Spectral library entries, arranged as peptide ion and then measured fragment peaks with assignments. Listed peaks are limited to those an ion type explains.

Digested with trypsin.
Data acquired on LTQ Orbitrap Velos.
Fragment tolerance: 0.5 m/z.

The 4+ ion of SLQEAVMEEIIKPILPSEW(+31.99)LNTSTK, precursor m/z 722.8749
529.31   33.5 b5, 550.24   72.4 y5, 597.94   83.0 y10^2, 628.35   52.4 b6, 663.52   100.0 y6, 686.58   39.6 b12^2, 791.45   37.1 b14^2, 847.81   86.6 b15^2, 860.36   32.6 a8, 1004.58   32.7 b18^2
1243.56   46.2 b11, 1244.68   28.3 b11+i, 1371.66   41.9 b12 or b24^2
Probability: 85%

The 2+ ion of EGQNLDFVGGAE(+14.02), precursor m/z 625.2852
347.15   31.6 y4, 446.35   18.0 y5, 525.23   10.6 b5-17, 542.29   76.8 b5, 593.40   32.5 y6, 594.39   13.8 y6+i, 657.37   23.0 b6, 708.31   100.0 y7, 804.41   21.5 b7, 821.54   14.4 y8
903.37   70.9 b8, 1088.53   23.3 b11
Probability: 90%